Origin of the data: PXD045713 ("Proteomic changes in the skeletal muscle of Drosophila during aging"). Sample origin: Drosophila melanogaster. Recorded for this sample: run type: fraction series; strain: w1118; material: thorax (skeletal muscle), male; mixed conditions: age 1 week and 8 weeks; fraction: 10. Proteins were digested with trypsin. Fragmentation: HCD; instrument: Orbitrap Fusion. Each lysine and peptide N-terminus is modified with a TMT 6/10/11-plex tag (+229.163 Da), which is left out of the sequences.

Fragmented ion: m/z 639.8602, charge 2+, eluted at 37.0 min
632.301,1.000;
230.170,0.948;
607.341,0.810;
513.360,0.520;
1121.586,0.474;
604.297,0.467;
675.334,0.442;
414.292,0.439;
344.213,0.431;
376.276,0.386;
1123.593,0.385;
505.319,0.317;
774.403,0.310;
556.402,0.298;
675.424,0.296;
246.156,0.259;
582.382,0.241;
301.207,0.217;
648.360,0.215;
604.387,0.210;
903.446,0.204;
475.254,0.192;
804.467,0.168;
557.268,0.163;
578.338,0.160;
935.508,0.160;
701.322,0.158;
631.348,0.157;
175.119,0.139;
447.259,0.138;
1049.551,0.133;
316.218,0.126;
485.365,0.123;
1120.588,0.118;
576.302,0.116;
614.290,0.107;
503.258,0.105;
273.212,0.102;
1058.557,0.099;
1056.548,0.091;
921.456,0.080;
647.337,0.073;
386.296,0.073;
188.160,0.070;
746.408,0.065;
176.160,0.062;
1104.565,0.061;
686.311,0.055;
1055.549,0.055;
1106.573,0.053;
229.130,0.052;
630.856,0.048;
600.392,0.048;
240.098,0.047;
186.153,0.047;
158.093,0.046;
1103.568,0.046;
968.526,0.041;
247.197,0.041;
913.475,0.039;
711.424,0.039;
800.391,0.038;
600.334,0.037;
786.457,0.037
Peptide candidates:
- NMEAVEK | 0.99
PTMs: only the fixed ones; Elemental formula: C49[13C]8H97N11[15N]2O17S; Matched intensity: 42%; Cleavages seen: 6 of 6; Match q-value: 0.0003; Neutral mass: 1277.706 Da; Stretches of unproven order: none
What each peak is:
whole tag 230.170
a1+ 316.218
b1+ 344.213
y1+ 376.276
a2+ 447.259
b2+ 475.254
y2+ 505.319
a3+ 576.302
b3+ 604.297
y3+ 604.387
p-H2O++ 630.856
p-NH3++ 631.348
a4+ 647.337
b4+ 675.334
y4+ 675.424
a5+ 746.408
b5+ 774.403
y5-H2O+ 786.457
y5+ 804.467
b6+ 903.446
y6+ 935.508